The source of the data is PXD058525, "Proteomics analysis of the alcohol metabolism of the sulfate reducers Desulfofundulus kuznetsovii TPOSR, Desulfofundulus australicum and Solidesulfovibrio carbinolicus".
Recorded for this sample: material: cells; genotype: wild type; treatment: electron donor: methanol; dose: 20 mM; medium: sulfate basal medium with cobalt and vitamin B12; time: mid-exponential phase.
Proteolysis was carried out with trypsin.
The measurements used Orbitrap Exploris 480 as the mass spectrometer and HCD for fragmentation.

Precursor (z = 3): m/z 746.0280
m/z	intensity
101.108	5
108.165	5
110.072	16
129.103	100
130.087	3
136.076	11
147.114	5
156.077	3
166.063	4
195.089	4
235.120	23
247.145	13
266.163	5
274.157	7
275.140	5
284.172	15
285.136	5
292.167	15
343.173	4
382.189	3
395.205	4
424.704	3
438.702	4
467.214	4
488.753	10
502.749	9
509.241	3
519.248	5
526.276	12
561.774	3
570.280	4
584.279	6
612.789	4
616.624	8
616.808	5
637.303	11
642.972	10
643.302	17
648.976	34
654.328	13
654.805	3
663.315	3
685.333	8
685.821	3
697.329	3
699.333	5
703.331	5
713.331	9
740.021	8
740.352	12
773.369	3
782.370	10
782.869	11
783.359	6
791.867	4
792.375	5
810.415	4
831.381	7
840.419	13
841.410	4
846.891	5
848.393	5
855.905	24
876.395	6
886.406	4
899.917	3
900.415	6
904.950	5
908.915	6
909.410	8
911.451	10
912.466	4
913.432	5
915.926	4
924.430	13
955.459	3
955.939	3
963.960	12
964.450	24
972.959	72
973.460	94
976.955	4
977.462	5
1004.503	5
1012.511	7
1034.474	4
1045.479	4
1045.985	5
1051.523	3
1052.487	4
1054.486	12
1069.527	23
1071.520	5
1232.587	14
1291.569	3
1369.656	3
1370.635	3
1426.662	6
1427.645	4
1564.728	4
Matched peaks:
147.114 → y1+ +K
284.172 → y2+ +H
654.328 → y5+ +QNQ
840.419 → y6+ +W
911.451 → y7+ +A
1012.511 → y8+ +T
1069.527 → y9+ +G
1232.587 → y10+ +Y
1369.656 → y11+ +H
685.333 → y11++
1426.662 → y12+ +G
782.370 → y13++ +H
924.430 → y15++ +HF
616.624 → y15+++
972.959 → y16++ +P
648.976 → y16+++
1054.486 → y17++ +Y
703.331 → y17+++
292.167 → b2+ +KY
526.276 → b4+ +PH
810.415 → b6+ +FH
1004.503 → b8+ +GH
502.749 → b8++
584.279 → b9++ +Y
612.789 → b10++ +G
663.315 → b11++ +T
791.867 → b13++ +AW
855.905 → b14++ +Q
976.955 → b16++ +NQ
1045.479 → b17++ +H
129.103 → y1-H2O+
130.087 → y1-NH3+
266.163 → y2-H2O+
395.205 → y3-NH3+
637.303 → y5-NH3+
1051.523 → y9-H2O+
1052.487 → y9-NH3+
773.369 → y13-H2O++
915.926 → y15-NH3++
963.960 → y16-H2O++
964.450 → y16-NH3++
1045.985 → y17-NH3++
274.157 → b2-H2O+
275.140 → b2-NH3+
509.241 → b4-NH3+
654.805 → b11-NH3++
1564.728 → b13-H2O+
782.869 → b13-H2O++
783.359 → b13-NH3++
846.891 → b14-H2O++
101.108 → a1+
740.021 → p-H2O+++
740.352 → p-NH3+++
195.089 → HG internal
235.120 → PH internal
285.136 → HF internal
382.189 → PHF internal
519.248 → PHFH internal
713.331 → PHFHGH internal
110.072 → imm H
136.076 → imm Y
792.375 → b13++ iso1
973.460 → y16++ iso1
977.462 → b16++ iso1
Putative peptide: KYPHFHGHYGTAWQNQHK, 0.99
Modified residues: none | Molecular formula: C104H138N32O25 | Share of listed intensity explained: 81% | Bonds covered: 16 of 17 | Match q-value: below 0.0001 | From protein: Hydroxylamine reductase (hcp, A0A4P6I3Q1) | Position in protein: 275-292 | Neutral mass: 2235.062 Da